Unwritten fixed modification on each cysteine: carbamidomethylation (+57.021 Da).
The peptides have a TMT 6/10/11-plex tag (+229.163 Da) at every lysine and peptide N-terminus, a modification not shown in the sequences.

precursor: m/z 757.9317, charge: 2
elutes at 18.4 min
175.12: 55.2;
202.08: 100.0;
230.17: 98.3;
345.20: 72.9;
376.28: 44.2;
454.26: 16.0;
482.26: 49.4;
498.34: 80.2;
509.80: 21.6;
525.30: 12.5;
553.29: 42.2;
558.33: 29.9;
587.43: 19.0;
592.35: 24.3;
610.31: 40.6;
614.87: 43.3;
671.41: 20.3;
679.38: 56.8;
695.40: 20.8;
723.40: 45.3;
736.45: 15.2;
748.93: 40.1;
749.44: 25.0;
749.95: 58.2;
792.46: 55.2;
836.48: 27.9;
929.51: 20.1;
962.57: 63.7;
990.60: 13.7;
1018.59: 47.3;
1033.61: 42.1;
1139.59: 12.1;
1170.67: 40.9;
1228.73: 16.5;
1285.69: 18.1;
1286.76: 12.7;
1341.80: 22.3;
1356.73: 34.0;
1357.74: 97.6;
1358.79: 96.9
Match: DHAGIISSEK
Confidence in the match: firm
Next best: n/a
Modifications: only the fixed ones
Calculated mass: 1513.8506 Da
Intensity explained: 49%
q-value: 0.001
Peak assignments: 230.17 = intact tag, 345.20 = b1, 376.28 = y1, 454.26 = a2, 482.26 = b2, 525.30 = a3, 553.29 = b3, 592.35 = y3, 610.31 = b4, 679.38 = y4, 695.40 = a5, 723.40 = b5, 748.93 = parent-H2O^2, 792.46 = y5, 836.48 = b6, 962.57 = y7, 1033.61 = y8, 1139.59 = b9, 1170.67 = y9

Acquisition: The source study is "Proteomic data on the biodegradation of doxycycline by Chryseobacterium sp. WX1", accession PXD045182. The analysed material came from Chryseobacterium sp. P567. Recorded for this sample: strain: WX1; material: cells; time: 24 h; medium: doxycycline degradation medium. Proteins were cut into peptides with trypsin. Instrument: Orbitrap Exploris 480, HCD.